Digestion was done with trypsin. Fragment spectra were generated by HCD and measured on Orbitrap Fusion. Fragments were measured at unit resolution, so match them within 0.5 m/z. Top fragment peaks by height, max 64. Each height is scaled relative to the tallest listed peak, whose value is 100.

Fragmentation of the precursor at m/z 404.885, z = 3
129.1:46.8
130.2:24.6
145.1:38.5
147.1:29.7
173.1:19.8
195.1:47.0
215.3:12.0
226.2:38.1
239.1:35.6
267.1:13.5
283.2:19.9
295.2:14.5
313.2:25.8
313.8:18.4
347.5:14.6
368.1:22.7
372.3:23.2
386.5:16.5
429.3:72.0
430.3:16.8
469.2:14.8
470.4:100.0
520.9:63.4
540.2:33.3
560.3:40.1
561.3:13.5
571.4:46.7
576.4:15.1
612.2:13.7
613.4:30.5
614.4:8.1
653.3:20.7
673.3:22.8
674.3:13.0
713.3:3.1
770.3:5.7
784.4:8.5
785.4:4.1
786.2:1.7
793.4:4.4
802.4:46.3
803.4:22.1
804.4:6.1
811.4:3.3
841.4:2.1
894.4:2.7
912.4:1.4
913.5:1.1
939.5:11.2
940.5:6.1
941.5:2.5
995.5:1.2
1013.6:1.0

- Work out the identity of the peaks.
  y1 = 147.1, y3 = 372.3, y4 = 429.3, y4 2+ = 215.3, y5 = 560.3, y6 = 673.3, y7 = 802.4, y8 = 939.5, y8 2+ = 470.4, y8 3+ = 313.8, y9 2+ = 520.9, y9 3+ = 347.5, y10 2+ = 571.4, b2 = 173.1, b5 = 540.2, b6 = 653.3, b7 = 784.4, b8 = 841.4, y1-H2O = 129.1, a2 = 145.1, y4 iso1 = 430.3, y5 iso1 = 561.3, y6 iso1 = 674.3, y7 iso1 = 803.4, y8 iso1 = 940.5

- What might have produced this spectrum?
  ATTHEIMGPKK
Estimated confidence: 99%

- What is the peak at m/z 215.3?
  m/z 215.3 is assigned as y4 2+, that is, the last 4 residues (GPKK), charge 2+.

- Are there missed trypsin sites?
  No cut occurred after K10, so the count is 1.

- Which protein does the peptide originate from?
  Phosphatidylinositol-binding clathrin assembly protein (Picalm, Q7M6Y3), residues 29 to 39.

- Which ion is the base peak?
  m/z 470.4, ion y8 2+, the last 8 residues (HEIMGPKK), charge 2+.